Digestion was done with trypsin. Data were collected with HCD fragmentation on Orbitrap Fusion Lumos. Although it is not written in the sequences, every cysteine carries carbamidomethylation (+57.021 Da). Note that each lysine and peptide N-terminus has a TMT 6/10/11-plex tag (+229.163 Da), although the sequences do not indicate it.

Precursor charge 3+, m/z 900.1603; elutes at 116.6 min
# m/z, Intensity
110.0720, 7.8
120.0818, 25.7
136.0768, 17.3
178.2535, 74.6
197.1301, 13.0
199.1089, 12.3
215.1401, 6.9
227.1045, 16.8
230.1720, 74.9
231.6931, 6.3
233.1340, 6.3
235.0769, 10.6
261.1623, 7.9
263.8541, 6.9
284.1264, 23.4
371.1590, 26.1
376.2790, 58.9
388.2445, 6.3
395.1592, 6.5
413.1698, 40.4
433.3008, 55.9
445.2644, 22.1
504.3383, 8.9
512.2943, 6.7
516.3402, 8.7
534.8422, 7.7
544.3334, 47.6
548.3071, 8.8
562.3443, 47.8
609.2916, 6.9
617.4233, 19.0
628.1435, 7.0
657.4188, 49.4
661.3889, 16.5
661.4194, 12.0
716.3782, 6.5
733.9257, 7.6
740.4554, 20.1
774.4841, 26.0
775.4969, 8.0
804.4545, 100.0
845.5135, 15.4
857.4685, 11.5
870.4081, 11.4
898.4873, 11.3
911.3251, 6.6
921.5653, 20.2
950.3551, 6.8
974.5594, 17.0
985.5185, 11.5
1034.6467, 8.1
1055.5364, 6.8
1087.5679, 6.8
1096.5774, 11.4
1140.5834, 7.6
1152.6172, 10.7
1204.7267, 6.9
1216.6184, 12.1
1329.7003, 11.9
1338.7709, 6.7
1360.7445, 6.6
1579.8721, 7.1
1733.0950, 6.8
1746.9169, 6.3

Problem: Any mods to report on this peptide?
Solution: Yes, the peptide is modified: oxidation on M6 and oxidation on M14.

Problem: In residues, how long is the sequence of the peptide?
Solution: The peptide has 21 residues.

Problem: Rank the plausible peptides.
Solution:
* GSAVIM(ox)PGEEITSM(ox)IFLVEGK 0.99

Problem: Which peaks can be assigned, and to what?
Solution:
- y1+, 376.2790
- y2+, 433.3008
- y3+, 562.3443
- y4+, 661.4194
- y6+, 921.5653
- y7+, 1034.6467
- b3+, 445.2644
- b4+, 544.3334
- b5+, 657.4188
- b6+, 804.4545
- b9+, 1087.5679
- b10+, 1216.6184
- b11+, 1329.7003
- y9-CH4SO+, 1204.7267
- b6-CH4SO+, 740.4554
- b10-CH4SO+, 1152.6172
- a4+, 516.3402
- internal IT-H2O, 197.1301
- internal IT, 215.1401
- internal SM(ox), 235.0769
- internal IF, 261.1623
- internal PGE, 284.1264
- internal PGEE, 413.1698
- Imm-F, 120.0818
- cleaved tag, 230.1720

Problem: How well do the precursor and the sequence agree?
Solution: Calculated m/z: 900.1531; error: +8.0 ppm.

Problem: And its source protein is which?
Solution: Cyclic nucleotide-binding protein (Dhaf_0733, B8FW11), residues 40 to 60.